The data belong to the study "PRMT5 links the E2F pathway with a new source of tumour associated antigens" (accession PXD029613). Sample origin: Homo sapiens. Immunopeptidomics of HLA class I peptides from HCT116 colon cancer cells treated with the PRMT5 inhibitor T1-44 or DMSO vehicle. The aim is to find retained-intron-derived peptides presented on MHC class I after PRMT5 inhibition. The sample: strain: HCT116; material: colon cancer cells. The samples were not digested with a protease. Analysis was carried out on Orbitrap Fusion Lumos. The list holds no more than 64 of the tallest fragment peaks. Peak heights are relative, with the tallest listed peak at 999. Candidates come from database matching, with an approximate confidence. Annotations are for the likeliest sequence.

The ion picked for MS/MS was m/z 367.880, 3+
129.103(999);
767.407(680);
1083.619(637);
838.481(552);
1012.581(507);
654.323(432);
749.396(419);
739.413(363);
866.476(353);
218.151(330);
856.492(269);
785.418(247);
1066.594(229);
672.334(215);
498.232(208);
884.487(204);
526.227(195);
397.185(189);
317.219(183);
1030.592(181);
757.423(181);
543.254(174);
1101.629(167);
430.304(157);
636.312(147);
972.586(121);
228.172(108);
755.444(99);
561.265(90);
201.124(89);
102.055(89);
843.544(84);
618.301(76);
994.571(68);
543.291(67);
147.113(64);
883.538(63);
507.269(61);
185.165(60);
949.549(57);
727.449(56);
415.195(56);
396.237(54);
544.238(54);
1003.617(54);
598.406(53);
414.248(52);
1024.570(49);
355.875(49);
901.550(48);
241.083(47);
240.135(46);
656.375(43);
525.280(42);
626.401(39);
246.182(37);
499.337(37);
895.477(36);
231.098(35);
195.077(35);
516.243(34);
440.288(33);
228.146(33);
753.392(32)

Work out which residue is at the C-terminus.
That is alanine (A).

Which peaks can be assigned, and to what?
- a1, 102.055
- y2-NH3, 201.124
- y2, 218.151
- VK internal, 228.172
- a2, 231.098
- b2-H2O, 241.083
- y3, 317.219
- REK-H2O internal, 396.237
- b3-H2O, 397.185
- REK internal, 414.248
- b3, 415.195
- y4, 430.304
- a4, 516.243
- b4-H2O, 526.227
- EREK internal, 543.291
- b4, 544.238
- b5-H2O, 654.323
- b5, 672.334
- a6, 757.423
- b6-H2O, 767.407
- b6, 785.418
- y7, 843.544
- a7, 856.492
- b7-H2O, 866.476
- b7, 884.487
- y8, 972.586
- b8-H2O, 994.571
- b8, 1012.581
- prec, 1101.629

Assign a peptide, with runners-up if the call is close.
EEREKLVKA (99%)

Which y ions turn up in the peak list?
y2, y3, y4, y7 and y8.

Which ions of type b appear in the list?
b3, b4, b5, b6, b7 and b8.

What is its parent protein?
T-complex protein 1 subunit zeta (CCT6A, P40227), residues 254 to 262.

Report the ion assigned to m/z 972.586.
m/z 972.586 is assigned as y8, that is, the last 8 residues (EREKLVKA), charge 1+.